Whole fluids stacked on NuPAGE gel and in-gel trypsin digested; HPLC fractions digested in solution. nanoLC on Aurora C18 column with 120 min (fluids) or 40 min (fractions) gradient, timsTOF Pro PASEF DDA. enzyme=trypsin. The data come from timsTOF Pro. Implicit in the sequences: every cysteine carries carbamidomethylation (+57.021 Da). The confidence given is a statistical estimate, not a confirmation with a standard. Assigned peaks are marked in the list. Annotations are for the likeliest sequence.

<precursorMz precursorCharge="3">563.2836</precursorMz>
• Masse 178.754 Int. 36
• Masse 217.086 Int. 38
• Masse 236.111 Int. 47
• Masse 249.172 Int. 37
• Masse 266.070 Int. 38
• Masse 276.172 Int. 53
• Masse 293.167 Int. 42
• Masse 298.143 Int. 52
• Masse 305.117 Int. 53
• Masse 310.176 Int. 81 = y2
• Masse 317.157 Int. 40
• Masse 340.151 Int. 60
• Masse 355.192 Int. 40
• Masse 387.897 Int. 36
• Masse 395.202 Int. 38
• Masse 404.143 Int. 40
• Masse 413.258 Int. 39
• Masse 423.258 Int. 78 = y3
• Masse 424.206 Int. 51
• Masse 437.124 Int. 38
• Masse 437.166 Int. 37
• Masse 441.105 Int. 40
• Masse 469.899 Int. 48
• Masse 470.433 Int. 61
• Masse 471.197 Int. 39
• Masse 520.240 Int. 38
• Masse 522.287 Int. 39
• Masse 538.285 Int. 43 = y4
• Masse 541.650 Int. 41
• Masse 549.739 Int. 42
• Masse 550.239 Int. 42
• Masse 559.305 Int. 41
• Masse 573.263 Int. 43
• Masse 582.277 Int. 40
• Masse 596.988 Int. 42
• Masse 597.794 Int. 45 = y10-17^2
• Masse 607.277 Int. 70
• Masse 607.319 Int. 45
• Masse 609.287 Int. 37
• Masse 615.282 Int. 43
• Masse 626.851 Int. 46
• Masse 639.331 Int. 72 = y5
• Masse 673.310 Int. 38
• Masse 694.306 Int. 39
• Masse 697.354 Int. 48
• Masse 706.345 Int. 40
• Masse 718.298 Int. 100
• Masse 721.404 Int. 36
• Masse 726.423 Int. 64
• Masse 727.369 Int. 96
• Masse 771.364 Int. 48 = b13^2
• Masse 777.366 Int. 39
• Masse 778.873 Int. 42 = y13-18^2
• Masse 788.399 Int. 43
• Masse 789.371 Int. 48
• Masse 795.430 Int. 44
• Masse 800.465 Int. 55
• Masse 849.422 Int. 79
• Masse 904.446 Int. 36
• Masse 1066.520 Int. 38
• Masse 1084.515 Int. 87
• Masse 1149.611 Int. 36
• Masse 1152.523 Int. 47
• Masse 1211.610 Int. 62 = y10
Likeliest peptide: LESFKEDLSTDIYK 90%
Modifications: none
Molecular formula: C76H118N16O27
Precursor error: -3.7 ppm
Explained intensity: 15%
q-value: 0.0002
Neutral mass: 1686.829 Da